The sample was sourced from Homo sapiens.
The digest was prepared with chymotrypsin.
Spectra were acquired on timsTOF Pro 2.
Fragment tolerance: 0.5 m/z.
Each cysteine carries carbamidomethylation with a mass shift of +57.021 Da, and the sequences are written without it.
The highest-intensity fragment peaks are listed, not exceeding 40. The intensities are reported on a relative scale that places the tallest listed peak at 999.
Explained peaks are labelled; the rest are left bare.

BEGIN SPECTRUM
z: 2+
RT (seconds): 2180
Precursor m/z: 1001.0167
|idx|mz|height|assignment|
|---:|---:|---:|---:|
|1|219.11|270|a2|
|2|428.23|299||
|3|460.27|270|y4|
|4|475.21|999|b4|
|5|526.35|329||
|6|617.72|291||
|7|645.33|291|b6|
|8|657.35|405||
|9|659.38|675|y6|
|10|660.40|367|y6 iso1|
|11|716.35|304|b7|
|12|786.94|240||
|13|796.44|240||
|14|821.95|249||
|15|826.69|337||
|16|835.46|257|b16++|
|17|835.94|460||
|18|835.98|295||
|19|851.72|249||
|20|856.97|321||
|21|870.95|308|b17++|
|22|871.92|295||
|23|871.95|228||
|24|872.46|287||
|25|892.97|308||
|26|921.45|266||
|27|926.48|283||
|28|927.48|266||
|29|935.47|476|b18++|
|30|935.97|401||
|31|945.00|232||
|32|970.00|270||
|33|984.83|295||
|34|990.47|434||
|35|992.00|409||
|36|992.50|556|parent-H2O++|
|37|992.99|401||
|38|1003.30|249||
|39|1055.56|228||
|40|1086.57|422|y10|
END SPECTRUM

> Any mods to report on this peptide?
No, none.

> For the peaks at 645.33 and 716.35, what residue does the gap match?
The peaks are 71.02 apart, matching alanine (A) with residue mass 71.04.

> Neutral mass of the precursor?
2000.019 Da; that is (m/z − 1.00728) times 2.

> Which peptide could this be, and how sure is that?
DMLDLGAAKANLEKAQAEL
Conf.: high
Alternatives: nothing close

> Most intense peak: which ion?
The peak at m/z 475.21 comes from b4, that is, the first 4 residues (DMLD), charge 1+.

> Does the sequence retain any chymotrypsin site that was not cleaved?
Yes: after L3, L5 and L12 (3 in all).